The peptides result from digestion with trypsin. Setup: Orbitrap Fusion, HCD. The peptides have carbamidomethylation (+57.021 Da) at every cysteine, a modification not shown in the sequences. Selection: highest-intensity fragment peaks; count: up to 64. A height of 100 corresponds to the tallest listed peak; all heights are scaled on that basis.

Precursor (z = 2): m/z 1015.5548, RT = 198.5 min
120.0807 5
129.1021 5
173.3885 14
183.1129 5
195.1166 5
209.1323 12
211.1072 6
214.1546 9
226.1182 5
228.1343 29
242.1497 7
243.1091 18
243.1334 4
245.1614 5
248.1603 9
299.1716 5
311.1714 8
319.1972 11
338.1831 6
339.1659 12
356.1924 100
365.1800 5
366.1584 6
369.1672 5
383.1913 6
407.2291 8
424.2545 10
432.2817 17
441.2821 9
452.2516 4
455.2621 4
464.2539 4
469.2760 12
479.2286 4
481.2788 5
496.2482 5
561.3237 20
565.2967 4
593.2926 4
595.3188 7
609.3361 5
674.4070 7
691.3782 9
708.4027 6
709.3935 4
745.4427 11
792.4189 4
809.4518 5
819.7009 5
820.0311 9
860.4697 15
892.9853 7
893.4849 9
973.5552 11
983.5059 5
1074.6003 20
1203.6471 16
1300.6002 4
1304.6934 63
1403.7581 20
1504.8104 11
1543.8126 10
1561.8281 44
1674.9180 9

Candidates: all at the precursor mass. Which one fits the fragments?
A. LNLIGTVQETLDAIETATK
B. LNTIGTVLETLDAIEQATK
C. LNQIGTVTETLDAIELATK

C = LNQIGTVTETLDAIELATK.

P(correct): 99%
Annotation:
248.1603	y2+ +TK
319.1972	y3+ +A
432.2817	y4+ +L
561.3237	y5+ +E
674.4070	y6+ +I
745.4427	y7+ +A
860.4697	y8+ +D
973.5552	y9+ +L
1074.6003	y10+ +T
1203.6471	y11+ +E
1304.6934	y12+ +T
1403.7581	y13+ +V
1504.8104	y14+ +T
1561.8281	y15+ +G
1674.9180	y16+ +I
228.1343	b2+ +LN
356.1924	b3+ +Q
469.2760	b4+ +I
129.1021	y1-H2O+
1543.8126	y15-H2O+
892.9853	y17-H2O++
893.4849	y17-NH3++
211.1072	b2-NH3+
338.1831	b3-H2O+
339.1659	b3-NH3+
452.2516	b4-NH3+
609.3361	b6-H2O+
708.4027	b7-H2O+
709.3935	b7-NH3+
809.4518	b8-H2O+
441.2821	a4+
214.1546	internal QI-CO
242.1497	internal QI
243.1091	internal NQ
243.1334	internal IE
299.1716	internal QIG